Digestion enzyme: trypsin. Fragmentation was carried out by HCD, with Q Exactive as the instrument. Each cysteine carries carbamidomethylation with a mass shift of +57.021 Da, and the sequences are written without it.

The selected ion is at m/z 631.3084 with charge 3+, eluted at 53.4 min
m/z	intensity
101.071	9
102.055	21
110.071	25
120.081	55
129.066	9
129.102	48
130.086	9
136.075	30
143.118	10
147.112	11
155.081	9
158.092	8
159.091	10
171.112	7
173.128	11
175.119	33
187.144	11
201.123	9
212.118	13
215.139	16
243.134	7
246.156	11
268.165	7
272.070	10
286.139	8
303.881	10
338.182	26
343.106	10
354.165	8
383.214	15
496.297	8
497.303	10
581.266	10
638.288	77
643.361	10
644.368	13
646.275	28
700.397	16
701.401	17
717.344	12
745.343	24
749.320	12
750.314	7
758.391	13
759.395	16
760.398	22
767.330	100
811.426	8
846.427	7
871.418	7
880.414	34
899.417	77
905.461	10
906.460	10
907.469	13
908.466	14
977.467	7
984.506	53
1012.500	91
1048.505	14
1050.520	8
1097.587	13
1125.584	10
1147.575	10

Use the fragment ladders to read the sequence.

The precursor sits at m/z 631.3084 with charge 3+, so the neutral mass is 1890.903 Da.

y series, read from the C-terminus, beginning at water plus a proton (19.018):
y1 175.119: +156.101 = R
y2 338.182: +163.063 = Y
y4 581.266: +243.084 = a mass that would fit D + Q, or E + N, or G + W
y5 638.288: +57.022 = G
y6 767.330: +129.042 = E
y7 880.414: +113.084 = L/I
y9 1050.520: +170.106 = a mass that would fit A + V, or G + L/I
y10 1147.575: +97.055 = P
The last y ion falls 744.34 short of MH+, which corresponds to residues not identified by this step

b series, read from the N-terminus, beginning at a proton (1.007):
b(n) 272.070: +271.063 = residues not identified by this step
b(n) 343.106: +71.036 = A
b(n) 646.275: +303.169 = a mass that would fit F + R
b(n) 745.343: +99.068 = V
b(n) 899.417: +154.074 = a mass that would fit G + P
b(n) 1012.500: +113.083 = L/I
b(n) 1125.584: +113.084 = L/I

From b 899.417, y 1050.520 and the neutral mass: 57.02 = G

These singly charged ions give only part of the sequence: (271.063 Da)A(303.169 Da)VPGLLEG(243.084 Da)YR. Each L may be isoleucine.

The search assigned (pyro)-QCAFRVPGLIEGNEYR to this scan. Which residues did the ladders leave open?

- (pyro)-QC(cam): calculated 271.063, observed 271.063
- FR: calculated 303.170, observed 303.169
- NE: calculated 243.086, observed 243.084
Its calculated mass is 1890.905 Da, and the precursor gives 1890.903.

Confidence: 0.99
Explained peaks:
101.07	immonium Q
102.06	immonium E
120.08	immonium F
136.08	immonium Y
143.12	internal GL-28
155.08	internal PG
158.09	y1-17
171.11	internal GL
175.12	y1
215.14	internal IE-28
243.13	internal IE
268.17	internal PGL
272.07	b2
338.18	y2
343.11	b3
581.27	y4
638.29	y5
646.28	b5
717.34	a6
745.34	b6
749.32	y6-18
767.33	y6
871.42	a8
880.41	y7
899.42	b8
984.51	a9
1012.50	b9
1050.52	y9
1097.59	a10
1125.58	b10
1147.58	y10